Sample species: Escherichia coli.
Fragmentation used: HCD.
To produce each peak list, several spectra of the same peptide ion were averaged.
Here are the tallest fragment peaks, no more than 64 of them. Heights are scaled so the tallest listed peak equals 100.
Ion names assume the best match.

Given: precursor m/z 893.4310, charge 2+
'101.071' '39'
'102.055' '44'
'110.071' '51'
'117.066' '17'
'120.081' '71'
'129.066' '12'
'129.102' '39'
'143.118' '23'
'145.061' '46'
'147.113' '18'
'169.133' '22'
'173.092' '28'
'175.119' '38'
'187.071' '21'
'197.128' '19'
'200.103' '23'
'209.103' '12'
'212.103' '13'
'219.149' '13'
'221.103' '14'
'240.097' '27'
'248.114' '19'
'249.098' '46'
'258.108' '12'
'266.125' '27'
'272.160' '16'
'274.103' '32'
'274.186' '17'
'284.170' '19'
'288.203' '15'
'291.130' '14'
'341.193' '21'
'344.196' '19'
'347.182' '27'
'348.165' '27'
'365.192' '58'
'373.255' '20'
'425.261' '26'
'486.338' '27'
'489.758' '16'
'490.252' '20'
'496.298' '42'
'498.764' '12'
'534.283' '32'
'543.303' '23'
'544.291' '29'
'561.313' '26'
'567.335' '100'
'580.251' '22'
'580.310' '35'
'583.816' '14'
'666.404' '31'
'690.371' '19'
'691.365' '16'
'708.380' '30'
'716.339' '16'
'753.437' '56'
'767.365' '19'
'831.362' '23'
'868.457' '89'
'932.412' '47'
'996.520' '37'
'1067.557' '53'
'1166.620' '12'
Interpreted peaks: 101.071 (imm. Q) | 102.055 (imm. E) | 110.071 (imm. H) | 117.066 (a(2)) | 145.061 (b(2)) | 175.119 (y(1)) | 274.103 (b(3)) | 288.203 (y(2)) | 425.261 (y(3)) | 489.758 (y(9)-18^2+) | 490.252 (y(9)-17^2+) | 496.298 (y(4)) | 498.764 (y(9)^2+) | 534.283 (y(10)^2+) | 567.335 (y(5)) | 583.816 (y(11)^2+) | 666.404 (y(6)) | 753.437 (y(7)) | 868.457 (y(8)) | 996.520 (y(9)) | 1067.557 (y(10)) | 1166.620 (y(11))
Peptide call: SGEQM[Oxidation]AVAQDSVAAHLR (99%)
Molecular formula: C72H120N24O27S; Stretches of unproven order: S1-G2, Q4-A6